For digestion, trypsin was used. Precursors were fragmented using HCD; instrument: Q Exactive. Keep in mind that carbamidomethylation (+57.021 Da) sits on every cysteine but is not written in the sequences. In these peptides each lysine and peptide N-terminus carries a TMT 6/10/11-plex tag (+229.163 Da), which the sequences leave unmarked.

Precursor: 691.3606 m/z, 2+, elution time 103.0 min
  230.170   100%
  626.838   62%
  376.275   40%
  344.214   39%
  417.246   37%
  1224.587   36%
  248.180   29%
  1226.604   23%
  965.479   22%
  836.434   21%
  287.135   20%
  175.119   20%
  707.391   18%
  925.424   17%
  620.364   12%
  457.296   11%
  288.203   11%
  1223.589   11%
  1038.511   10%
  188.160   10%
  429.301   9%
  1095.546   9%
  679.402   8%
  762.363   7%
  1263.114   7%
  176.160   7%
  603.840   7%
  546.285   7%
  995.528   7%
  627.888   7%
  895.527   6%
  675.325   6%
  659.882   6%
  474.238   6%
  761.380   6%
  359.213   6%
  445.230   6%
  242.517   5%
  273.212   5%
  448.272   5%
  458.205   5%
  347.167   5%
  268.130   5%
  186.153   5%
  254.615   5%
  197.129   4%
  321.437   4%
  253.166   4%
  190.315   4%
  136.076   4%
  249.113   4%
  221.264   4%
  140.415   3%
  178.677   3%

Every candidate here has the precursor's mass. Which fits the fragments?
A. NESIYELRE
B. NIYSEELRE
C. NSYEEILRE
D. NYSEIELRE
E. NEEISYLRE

B, which is NIYSEELRE. Match counts for b and y ions: 6 for A, 12 for B, 4 for C, 6 for D and 4 for E.

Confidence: 99%
Interpreted peaks: 230.170 (whole tag); 344.214 (b1); 417.246 (y3); 965.479 (b6); 836.434 (b5); 287.135 (y2-NH3); 707.391 (b4); 925.424 (y7); 620.364 (b3); 457.296 (b2); 1038.511 (y8); 429.301 (a2); 679.402 (a4); 762.363 (y6); 546.285 (y4); 675.325 (y5); 136.076 (imm Y)